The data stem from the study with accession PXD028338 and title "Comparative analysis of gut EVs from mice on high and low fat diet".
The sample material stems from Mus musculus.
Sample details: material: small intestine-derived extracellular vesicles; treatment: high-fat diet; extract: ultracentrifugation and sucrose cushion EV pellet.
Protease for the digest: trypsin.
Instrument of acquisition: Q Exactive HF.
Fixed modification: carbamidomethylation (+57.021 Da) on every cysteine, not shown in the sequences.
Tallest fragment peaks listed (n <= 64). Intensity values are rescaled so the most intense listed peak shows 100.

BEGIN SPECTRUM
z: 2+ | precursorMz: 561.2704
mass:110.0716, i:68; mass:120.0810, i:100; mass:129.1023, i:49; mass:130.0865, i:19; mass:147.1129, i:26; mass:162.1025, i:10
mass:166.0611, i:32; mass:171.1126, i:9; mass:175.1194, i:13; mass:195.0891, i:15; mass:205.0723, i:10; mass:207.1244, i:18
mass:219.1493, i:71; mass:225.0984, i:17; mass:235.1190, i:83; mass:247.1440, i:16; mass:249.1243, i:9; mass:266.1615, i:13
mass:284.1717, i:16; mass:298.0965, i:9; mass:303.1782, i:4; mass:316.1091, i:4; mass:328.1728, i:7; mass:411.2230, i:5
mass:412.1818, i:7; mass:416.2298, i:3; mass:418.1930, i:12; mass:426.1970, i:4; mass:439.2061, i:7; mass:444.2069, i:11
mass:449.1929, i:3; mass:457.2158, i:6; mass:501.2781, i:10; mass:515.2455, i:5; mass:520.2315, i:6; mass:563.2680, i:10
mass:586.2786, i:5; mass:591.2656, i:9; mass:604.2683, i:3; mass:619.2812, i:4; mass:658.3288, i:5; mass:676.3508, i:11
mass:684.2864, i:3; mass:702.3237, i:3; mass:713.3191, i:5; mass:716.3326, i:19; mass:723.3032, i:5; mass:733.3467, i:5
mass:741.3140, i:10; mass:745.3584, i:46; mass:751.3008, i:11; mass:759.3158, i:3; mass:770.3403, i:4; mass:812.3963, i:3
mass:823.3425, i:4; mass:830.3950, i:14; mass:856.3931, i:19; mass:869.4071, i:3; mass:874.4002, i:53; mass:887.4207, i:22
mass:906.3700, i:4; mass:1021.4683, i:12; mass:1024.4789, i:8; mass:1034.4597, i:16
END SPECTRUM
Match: PHGPFAACHK
Reliability: 99%
Modifications: only the fixed ones; Molecular formula: C50H72N16O12S; Calculated monoisotopic mass: 1120.5236 Da; Bond coverage: 9 of 9; Species: Mus musculus; Precursor neutral mass: 1120.526 Da; Specificity: one end was not made by the enzyme; Residues whose order the peaks leave open: none
Annotated peaks: 147.1129 y1, 284.1717 y2, 444.2069 y3, 515.2455 y4, 586.2786 y5, 733.3467 y6, 830.3950 y7, 887.4207 y8, 1024.4789 y9, 235.1190 b2, 129.1023 y1-H2O, 130.0865 y1-NH3, 266.1615 y2-H2O, 207.1244 a2, 195.0891 int HG, 298.0965 int CH, 439.2061 int HGPF, 110.0716 imm H, 120.0810 imm F